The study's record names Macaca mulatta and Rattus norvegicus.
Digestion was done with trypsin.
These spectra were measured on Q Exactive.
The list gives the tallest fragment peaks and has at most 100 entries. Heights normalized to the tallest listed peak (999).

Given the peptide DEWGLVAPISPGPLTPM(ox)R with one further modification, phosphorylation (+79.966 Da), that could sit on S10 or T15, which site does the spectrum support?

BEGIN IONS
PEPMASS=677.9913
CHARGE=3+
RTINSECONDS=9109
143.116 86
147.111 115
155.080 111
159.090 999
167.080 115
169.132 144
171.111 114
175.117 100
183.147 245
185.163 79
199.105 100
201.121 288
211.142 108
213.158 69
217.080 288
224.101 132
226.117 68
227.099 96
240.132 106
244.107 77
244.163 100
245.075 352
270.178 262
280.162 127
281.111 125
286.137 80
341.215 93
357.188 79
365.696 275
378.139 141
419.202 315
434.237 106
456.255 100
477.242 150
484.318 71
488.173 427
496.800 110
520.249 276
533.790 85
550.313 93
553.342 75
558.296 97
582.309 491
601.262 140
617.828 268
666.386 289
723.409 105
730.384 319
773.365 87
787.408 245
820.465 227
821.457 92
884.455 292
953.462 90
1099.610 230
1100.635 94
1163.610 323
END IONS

The modification is located at S10, i.e. DEWGLVAPIS(ph)PGPLTPM(ox)R. The assignment to S10 agrees with y4+ at 520.249, y6+ at 730.384 and y8+ at 884.455, while the assignment to T15 does not.

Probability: 99%
Ion assignments:
143.12,internal GL-CO
155.08,internal PG
159.09,imm W
171.11,internal GL
175.12,y1+
183.15,internal PI-CO
185.16,internal LV-CO
199.11,internal TP
211.14,internal PI
213.16,internal LV
217.08,a2+
244.11,internal WG
245.08,b2+
270.18,internal GLV
341.22,internal GLVA
357.19,y6-NH3++
365.70,y6++
378.14,internal PIS(ph)
419.20,y3+
456.26,y4-CH4SO+
477.24,y9-H3PO4++
488.17,b4+
520.25,y4+
533.79,y10-H3PO4++
582.31,y11-H3PO4++
601.26,b5+
617.83,y12-H3PO4++
666.39,y6-CH4SO+
723.41,y7-CH4SO+
730.38,y6+
787.41,y7+
820.47,y8-CH4SO+
884.46,y8+
1163.61,y11-H3PO4+